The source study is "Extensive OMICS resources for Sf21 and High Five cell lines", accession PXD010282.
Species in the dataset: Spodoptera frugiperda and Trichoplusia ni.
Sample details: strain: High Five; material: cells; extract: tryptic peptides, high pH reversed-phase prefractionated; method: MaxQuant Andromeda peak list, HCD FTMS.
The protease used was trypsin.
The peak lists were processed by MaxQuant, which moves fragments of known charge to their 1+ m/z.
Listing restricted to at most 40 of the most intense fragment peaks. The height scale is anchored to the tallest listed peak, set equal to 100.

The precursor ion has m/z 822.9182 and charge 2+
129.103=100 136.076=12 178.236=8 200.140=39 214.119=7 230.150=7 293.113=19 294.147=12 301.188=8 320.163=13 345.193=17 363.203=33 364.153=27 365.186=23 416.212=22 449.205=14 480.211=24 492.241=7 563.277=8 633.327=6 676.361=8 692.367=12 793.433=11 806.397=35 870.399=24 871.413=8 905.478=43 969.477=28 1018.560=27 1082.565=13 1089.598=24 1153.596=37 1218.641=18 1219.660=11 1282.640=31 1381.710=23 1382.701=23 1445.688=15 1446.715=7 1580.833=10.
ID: AKYEALVNYIDAM[Oxidation]K - 99%
Precursor mass error: -0.6 ppm
Intensity explained: 78%
Bond coverage: 9 of 13
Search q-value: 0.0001
Source protein: Pyrimidodiazepine synthase-like (LOC113501099, A0A7E5WB72)
Protein positions: 194-207
Measured neutral mass: 1643.822 Da
Ions assigned:
| m/z | ion |
|---|---|
| 129.103 | y1-H2O |
| 136.076 | Y immonium |
| 200.140 | b2 |
| 214.119 | internal VN |
| 230.150 | y2-CH4SO |
| 293.113 | internal YE |
| 294.147 | y2 |
| 301.188 | y3-CH4SO |
| 345.193 | b3-H2O |
| 363.203 | b3 |
| 364.153 | internal YEA |
| 365.186 | y3 |
| 416.212 | y4-CH4SO |
| 480.211 | y4 |
| 492.241 | b4 |
| 563.277 | b5 |
| 676.361 | b6 |
| 870.399 | y7 |
| 905.478 | y8-CH4SO |
| 969.477 | y8 |
| 1018.560 | y9-CH4SO |
| 1082.565 | y9 |
| 1089.598 | y10-CH4SO |
| 1153.596 | y10 |
| 1218.641 | y11-CH4SO |
| 1282.640 | y11 |
| 1445.688 | y12 |